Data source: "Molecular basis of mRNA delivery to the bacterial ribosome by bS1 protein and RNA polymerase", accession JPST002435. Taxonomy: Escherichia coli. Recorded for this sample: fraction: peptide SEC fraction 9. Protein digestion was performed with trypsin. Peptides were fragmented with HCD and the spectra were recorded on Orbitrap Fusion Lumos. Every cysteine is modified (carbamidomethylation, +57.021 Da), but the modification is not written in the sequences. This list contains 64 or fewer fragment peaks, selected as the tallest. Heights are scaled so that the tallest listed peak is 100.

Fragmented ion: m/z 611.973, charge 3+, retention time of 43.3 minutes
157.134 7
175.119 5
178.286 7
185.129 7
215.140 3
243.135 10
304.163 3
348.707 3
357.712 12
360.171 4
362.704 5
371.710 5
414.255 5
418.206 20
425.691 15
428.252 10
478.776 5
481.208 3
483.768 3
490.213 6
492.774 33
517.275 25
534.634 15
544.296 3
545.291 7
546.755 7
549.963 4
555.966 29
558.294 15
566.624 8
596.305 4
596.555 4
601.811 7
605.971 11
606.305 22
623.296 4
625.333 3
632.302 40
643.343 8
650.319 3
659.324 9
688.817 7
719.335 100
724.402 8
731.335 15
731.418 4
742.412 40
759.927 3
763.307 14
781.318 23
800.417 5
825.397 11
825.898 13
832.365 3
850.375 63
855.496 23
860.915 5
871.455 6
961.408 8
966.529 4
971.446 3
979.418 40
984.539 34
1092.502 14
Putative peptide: LADKQSVLEMSDVNER
Estimated confidence: 99%
PTMs: none
Chemical formula: C75H128N22O29S
Theoretical neutral mass: 1832.8938 Da
Protein: Lon protease (lon, P0A9M0)
Position in protein: 177-192
Species: Escherichia coli
Measured neutral mass: 1832.897 Da
Order not fixed by the main ion series: D3-K4, Q5-S6
Ions assigned:
  157.134 a2
  175.119 y1
  185.129 b2
  215.140 int LE-CO
  243.135 int LE
  304.163 y2
  360.171 y6^2
  362.704 b7-H2O^2
  371.710 b7^2
  418.206 y3
  425.691 y7^2
  428.252 b4
  481.208 y8-H2O^2
  483.768 b9-H2O^2
  490.213 y8^2
  492.774 b9^2
  517.275 y4
  546.755 y9^2
  558.294 b10^2
  601.811 b11^2
  605.971 parent-H2O^3
  606.305 parent-H2O^3 iso1
  625.333 b6-H2O
  632.302 y5
  643.343 b6
  650.319 b12-H2O^2
  659.324 b12^2
  719.335 y6
  724.402 b7-H2O
  742.412 b7
  825.397 y14^2
  825.898 y14^2 iso1
  832.365 y7-H2O
  850.375 y7
  855.496 b8
  860.915 y15^2
  961.408 y8-H2O
  966.529 b9-H2O
  979.418 y8
  984.539 b9
  1092.502 y9